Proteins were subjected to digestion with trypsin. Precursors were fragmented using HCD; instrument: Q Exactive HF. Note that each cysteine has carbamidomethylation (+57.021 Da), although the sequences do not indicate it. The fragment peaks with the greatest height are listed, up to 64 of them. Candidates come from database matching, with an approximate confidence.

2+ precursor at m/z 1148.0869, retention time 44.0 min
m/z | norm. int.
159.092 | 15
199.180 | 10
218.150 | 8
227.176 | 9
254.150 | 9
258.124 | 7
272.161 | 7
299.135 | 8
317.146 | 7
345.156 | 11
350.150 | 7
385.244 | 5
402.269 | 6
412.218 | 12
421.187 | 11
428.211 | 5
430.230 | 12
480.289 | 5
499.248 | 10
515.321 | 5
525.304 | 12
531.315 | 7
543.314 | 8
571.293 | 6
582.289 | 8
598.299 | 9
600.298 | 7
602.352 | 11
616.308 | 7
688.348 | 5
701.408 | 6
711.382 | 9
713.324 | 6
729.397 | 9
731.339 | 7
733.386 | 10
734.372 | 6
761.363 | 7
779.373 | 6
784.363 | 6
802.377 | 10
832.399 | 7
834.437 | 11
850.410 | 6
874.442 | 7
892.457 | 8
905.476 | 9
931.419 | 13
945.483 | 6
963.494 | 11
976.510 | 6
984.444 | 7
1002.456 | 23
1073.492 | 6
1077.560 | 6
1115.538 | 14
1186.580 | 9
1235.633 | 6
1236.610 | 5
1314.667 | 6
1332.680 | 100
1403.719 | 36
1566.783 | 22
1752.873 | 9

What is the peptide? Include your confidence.
LLGTSAWYAPGTTAATMAEAIAK (confidence 99%)

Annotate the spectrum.
159.092 (immonium W), 199.180 (a2), 218.150 (y2), 227.176 (b2), 254.150 (internal-LGT-H2O), 258.124 (internal-AW), 272.161 (internal-LGT), 317.146 (internal-GTSA), 345.156 (internal-SAW), 350.150 (internal-WY), 385.244 (b4), 402.269 (y4), 421.187 (internal-AWY), 428.211 (internal-PGTTA), 499.248 (internal-PGTTAA), 515.321 (a6), 525.304 (b6-H2O), 531.315 (y5), 543.314 (b6), 602.352 (y6), 711.382 (b7-H2O), 729.397 (b7), 733.386 (y7), 834.437 (y8), 874.442 (b8-H2O), 892.457 (b8), 905.476 (y9), 945.483 (b9-H2O), 963.494 (b9), 976.510 (y10), 1077.560 (y11), 1235.633 (y13), 1314.667 (y14-H2O), 1332.680 (y14), 1403.719 (y15), 1566.783 (y16), 1752.873 (y17)